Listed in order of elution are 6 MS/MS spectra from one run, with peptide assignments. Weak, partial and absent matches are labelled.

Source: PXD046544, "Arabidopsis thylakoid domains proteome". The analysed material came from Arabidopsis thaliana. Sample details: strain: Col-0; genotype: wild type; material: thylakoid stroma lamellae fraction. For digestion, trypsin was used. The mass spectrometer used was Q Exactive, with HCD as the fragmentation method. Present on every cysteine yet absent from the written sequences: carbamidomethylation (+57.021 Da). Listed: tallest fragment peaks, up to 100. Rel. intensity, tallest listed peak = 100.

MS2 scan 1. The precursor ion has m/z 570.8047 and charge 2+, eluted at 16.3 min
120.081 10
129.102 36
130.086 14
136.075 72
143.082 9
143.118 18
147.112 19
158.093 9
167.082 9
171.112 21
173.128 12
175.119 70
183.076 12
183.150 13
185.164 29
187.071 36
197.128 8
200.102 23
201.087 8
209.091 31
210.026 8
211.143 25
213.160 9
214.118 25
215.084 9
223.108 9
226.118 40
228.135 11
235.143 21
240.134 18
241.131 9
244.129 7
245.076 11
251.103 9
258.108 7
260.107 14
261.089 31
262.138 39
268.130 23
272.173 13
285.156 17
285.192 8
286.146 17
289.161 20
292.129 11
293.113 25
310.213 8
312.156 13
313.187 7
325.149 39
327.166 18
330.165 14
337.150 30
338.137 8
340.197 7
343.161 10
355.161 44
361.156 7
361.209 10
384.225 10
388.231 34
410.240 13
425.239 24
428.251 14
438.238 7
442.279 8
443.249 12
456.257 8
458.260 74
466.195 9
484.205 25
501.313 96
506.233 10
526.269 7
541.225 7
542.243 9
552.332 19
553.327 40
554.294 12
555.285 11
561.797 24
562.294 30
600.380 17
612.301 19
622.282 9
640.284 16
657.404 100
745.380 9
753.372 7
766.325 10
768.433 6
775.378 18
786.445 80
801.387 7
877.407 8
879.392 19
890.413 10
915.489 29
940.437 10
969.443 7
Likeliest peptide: KN(-nh3)EEGVIVNR
Probability: 0.70
Peak annotations: 158.09 = y(1)-NH3 | 175.12 = y(1) | 209.09 = b(2)-NH3 | 226.12 = b(2) | 289.16 = y(2) | 327.17 = a(3) | 337.15 = b(3)-H2O | 338.14 = b(3)-NH3 | 355.16 = b(3) | 388.23 = y(3) | 466.20 = b(4)-H2O | 484.21 = b(4) | 501.31 = y(4) | 541.23 = b(5) | 561.80 = prec-H2O++ | 562.29 = prec-NH3++ | 600.38 = y(5) | 622.28 = b(6)-H2O | 657.40 = y(6) | 753.37 = b(7) | 768.43 = y(7)-H2O | 786.45 = y(7) | 915.49 = y(8)

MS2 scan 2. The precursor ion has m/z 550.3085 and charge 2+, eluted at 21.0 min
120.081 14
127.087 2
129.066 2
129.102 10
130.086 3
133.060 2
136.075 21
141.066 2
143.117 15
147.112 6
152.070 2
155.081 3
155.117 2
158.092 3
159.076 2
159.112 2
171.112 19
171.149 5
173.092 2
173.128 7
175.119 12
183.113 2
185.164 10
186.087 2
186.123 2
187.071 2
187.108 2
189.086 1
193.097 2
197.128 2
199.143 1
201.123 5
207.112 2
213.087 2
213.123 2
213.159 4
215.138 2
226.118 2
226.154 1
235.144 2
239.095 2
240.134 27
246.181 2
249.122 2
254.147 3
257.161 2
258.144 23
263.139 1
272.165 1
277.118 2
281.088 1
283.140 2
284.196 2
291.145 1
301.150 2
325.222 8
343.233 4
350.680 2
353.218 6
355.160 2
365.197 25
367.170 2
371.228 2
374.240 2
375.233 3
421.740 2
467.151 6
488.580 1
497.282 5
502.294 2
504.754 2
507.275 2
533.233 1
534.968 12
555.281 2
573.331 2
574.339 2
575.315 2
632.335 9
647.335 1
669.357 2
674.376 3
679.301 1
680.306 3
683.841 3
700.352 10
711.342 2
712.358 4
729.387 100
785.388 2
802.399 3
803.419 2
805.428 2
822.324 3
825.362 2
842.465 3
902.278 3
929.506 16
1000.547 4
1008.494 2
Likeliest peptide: VASLPGAETVR
Probability: 0.99
Elemental formula: C47H82N14O16 | Precursor error: -0.8 ppm | Backbone bonds with an ion: 8 of 10 | From protein: Uncharacterized protein (At2g36885, A0A178VR20) | Position in protein: 94-104 | Protein's organism: Arabidopsis thaliana
Peak annotations: 127.09 = internal PG-CO | 129.07 = internal GA | 141.07 = internal AS-H2O | 143.12 = a(2) | 155.08 = internal PG | 158.09 = y(1)-NH3 | 159.08 = internal AS | 171.11 = b(2) | 173.13 = internal SL-CO | 175.12 = y(1) | 183.11 = internal SL-H2O | 201.12 = internal SL | 226.12 = internal PGA | 240.13 = b(3)-H2O | 257.16 = y(2)-NH3 | 258.14 = b(3) | 343.23 = a(4) | 353.22 = b(4)-H2O | 355.16 = internal PGAE | 365.20 = y(7)++ | 371.23 = b(4) | 375.23 = y(3) | 421.74 = y(8)++ | 575.32 = y(5) | 632.34 = y(6) | 712.36 = y(7)-NH3 | 729.39 = y(7) | 842.47 = y(8) | 929.51 = y(9) | 1000.55 = y(10)

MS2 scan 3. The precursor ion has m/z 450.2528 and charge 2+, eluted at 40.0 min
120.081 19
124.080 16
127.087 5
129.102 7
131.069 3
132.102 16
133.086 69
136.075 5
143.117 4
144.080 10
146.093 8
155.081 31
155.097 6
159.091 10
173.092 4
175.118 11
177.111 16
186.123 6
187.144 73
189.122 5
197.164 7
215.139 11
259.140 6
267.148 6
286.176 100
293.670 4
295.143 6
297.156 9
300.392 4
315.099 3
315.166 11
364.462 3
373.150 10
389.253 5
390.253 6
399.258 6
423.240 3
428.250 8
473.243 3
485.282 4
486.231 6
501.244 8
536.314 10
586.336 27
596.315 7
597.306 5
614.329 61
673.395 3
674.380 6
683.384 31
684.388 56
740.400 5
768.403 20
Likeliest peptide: KGEWLPGL
Probability: 0.99
Elemental formula: C43H66N10O11 | Precursor error: -0.2 ppm | Backbone bonds with an ion: 6 of 7 | From protein: Chlorophyll a-b binding protein 4, chloroplastic (LHCA4, P27521) | Position in protein: 54-61 | Protein's organism: Arabidopsis thaliana
Peak annotations: 132.10 = y(1) | 159.09 = immonium W | 186.12 = b(2) | 189.12 = y(2) | 286.18 = y(3) | 297.16 = b(3)-H2O | 315.17 = b(3) | 373.15 = internal GEW | 399.26 = y(4) | 486.23 = internal GEWL | 501.24 = b(4) | 586.34 = a(5) | 596.32 = b(5)-H2O | 597.31 = b(5)-NH3 | 614.33 = b(5) | 768.40 = b(7)

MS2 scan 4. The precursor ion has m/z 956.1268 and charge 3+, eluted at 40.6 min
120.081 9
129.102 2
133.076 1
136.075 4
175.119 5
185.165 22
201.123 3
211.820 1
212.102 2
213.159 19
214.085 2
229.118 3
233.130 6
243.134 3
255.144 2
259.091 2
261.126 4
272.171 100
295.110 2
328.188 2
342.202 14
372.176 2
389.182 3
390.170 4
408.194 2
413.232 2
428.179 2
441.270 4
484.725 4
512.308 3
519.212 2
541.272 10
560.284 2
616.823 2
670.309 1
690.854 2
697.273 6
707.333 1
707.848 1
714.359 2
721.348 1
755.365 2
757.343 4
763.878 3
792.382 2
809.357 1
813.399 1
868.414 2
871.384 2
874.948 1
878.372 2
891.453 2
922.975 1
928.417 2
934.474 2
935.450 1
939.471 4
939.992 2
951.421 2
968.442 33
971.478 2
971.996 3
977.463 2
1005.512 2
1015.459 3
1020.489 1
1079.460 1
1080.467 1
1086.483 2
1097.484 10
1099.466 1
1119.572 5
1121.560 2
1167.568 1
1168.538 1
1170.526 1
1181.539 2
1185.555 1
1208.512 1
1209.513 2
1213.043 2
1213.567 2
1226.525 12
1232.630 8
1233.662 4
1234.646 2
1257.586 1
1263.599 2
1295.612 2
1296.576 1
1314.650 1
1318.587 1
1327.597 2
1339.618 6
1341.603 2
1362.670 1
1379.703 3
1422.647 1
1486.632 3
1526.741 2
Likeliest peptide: LVEVASDKYNLFM(ox)IEEPNSEGPDPR via the M+1 peak
Probability: 0.99
Elemental formula: C125H193N31O44S | Backbone bonds with an ion: 19 of 24
Peak annotations: 120.08 = immonium F | 136.08 = immonium Y | 175.12 = y(1) | 185.17 = a(2) | 201.12 = internal VE-CO | 212.10 = internal PN | 213.16 = b(2) | 229.12 = internal VE | 233.13 = internal M(ox)I-CO | 243.13 = internal IE | 255.14 = y(2)-NH3 | 259.09 = internal EE | 261.13 = internal M(ox)I | 272.17 = y(2) | 295.11 = internal FM(ox) | 328.19 = internal VEV | 342.20 = b(3) | 372.18 = internal IEE | 390.17 = internal M(ox)IE | 408.19 = internal LFM(ox) | 428.18 = internal EPNS | 441.27 = b(4) | 484.73 = y(9)++ | 512.31 = b(5) | 519.21 = internal M(ox)IEE | 541.27 = y(5) | 560.28 = b(10)++ | 616.82 = b(11)++ | 670.31 = y(6) | 714.36 = b(7) | 755.37 = b(13)-NH3++ | 757.34 = y(7) | 763.88 = b(13)++ | 871.38 = y(8) | 951.42 = y(9)-NH3 | 968.44 = y(9) | 1005.51 = b(9) | 1079.46 = y(10)-H2O | 1080.47 = y(10)-NH3 | 1097.48 = y(10) | 1119.57 = b(10) | 1168.54 = y(20)-H2O++ | 1208.51 = y(11)-H2O | 1209.51 = y(11)-NH3 | 1213.04 = y(21)++ | 1226.53 = y(11) | 1232.63 = b(11) | 1318.59 = y(23)-NH3++ | 1339.62 = y(12) | 1362.67 = b(12)-NH3 | 1379.70 = b(12) | 1422.65 = y(13)-CH4SO | 1486.63 = y(13) | 1526.74 = b(13)

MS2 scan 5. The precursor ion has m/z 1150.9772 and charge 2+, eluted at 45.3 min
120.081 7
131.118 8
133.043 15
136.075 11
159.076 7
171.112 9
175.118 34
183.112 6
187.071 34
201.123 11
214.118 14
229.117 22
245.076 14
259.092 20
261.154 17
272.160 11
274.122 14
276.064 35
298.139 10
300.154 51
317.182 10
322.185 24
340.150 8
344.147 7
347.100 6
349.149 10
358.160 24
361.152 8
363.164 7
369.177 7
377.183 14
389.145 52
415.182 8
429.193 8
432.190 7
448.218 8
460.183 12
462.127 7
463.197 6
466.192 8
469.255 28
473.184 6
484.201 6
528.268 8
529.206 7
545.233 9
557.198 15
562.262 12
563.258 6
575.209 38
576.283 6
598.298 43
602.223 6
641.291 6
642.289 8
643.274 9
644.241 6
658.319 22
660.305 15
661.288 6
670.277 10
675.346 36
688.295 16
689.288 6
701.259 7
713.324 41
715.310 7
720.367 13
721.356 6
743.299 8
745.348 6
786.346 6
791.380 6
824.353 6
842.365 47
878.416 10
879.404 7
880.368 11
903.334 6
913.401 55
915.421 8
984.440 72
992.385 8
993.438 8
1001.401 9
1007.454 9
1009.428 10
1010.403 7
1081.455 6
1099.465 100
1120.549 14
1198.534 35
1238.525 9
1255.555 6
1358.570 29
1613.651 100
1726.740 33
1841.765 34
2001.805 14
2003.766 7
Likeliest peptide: GEICDIN(-nh3)GTCVDAAEDEFFR
Probability: 0.70
Peak annotations: 120.08 = immonium F | 133.04 = immonium C(cam) | 159.08 = a(2) | 175.12 = y(1) | 187.07 = b(2) | 201.12 = internal DI-CO | 229.12 = internal DI | 245.08 = internal ED | 272.16 = a(3) | 274.12 = internal IC | 276.06 = internal CD | 300.15 = b(3) | 322.19 = y(2) | 361.15 = internal TCV | 369.18 = internal IN(-nh3)GT | 389.15 = internal ICD | 432.19 = a(4) | 460.18 = b(4) | 469.26 = y(3) | 557.20 = b(5)-H2O | 575.21 = b(5) | 598.30 = y(4) | 660.31 = a(6) | 688.30 = b(6) | 713.32 = y(5) | 824.35 = y(6)-H2O | 842.37 = y(6) | 913.40 = y(7) | 984.44 = y(8) | 992.39 = y(17)-H2O++ | 1001.40 = y(17)++ | 1081.46 = y(9)-H2O | 1099.47 = y(9) | 1198.53 = y(10) | 1358.57 = y(11) | 1613.65 = y(14) | 1726.74 = y(15) | 1841.77 = y(16) | 2001.81 = y(17)

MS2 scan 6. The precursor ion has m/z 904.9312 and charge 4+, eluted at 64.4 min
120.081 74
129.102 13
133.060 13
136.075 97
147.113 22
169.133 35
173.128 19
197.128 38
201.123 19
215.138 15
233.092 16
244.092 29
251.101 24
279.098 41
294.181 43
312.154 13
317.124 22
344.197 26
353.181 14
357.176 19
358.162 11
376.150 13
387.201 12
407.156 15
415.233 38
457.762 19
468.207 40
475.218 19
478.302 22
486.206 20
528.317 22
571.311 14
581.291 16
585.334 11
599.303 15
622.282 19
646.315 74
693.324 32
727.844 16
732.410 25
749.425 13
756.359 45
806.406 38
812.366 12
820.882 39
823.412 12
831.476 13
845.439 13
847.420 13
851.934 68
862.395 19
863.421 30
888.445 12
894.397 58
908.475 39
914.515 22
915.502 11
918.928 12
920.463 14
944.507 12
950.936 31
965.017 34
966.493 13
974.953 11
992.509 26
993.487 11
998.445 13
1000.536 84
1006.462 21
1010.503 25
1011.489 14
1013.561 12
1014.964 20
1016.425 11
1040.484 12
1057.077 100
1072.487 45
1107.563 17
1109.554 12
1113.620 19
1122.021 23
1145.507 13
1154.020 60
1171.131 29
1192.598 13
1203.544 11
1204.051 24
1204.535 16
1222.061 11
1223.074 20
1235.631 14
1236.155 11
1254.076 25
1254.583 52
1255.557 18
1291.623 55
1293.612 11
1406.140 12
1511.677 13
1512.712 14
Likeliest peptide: YDPVFALGFVTVYDQLM(ox)EGYPSDQDRDAIFK via the M+1 peak
Probability: 0.99
Elemental formula: C166H239N37O52S | Backbone bonds with an ion: 25 of 30 | From protein: Protein THYLAKOID FORMATION 1, chloroplastic (THF1, Q9SKT0) | Position in protein: 108-138 | Protein's organism: Arabidopsis thaliana
Peak annotations: 120.08 = immonium F | 129.10 = y(1)-H2O | 136.08 = immonium Y | 147.11 = y(1) | 169.13 = internal PV-CO | 173.13 = internal VT-CO | 197.13 = internal PV | 201.12 = internal VT | 244.09 = internal DQ | 251.10 = a(2) | 279.10 = b(2) | 294.18 = y(2) | 312.15 = internal DPV | 344.20 = internal PVF | 357.18 = internal DQL | 376.15 = b(3) | 407.16 = internal YDQ | 415.23 = internal PVFA | 475.22 = b(4) | 478.30 = y(4) | 528.32 = internal PVFAL | 585.33 = internal PVFALG | 622.28 = b(5) | 646.32 = y(11)++ | 693.32 = b(6) | 727.84 = y(12)++ | 732.41 = y(6)-NH3 | 749.43 = y(6) | 756.36 = y(13)++ | 806.41 = b(7) | 812.37 = y(14)-NH3++ | 820.88 = y(14)++ | 847.42 = y(7)-NH3 | 862.40 = y(15)-CH4SO++ | 863.42 = b(8) | 894.40 = y(15)++ | 950.94 = y(16)++ | 992.51 = y(8) | 1006.46 = y(17)-NH3++ | 1010.50 = b(9) | 1014.96 = y(17)++ | 1040.48 = y(18)-CH4SO++ | 1072.49 = y(18)++ | 1107.56 = y(9) | 1109.55 = b(10) | 1122.02 = y(19)-CH4SO++ | 1145.51 = y(19)-NH3++ | 1154.02 = y(19)++ | 1192.60 = b(11)-H2O | 1203.54 = y(20)++ | 1204.05 = y(20)++ 13C | 1254.08 = y(21)++ | 1254.58 = y(21)++ 13C | 1291.62 = y(11)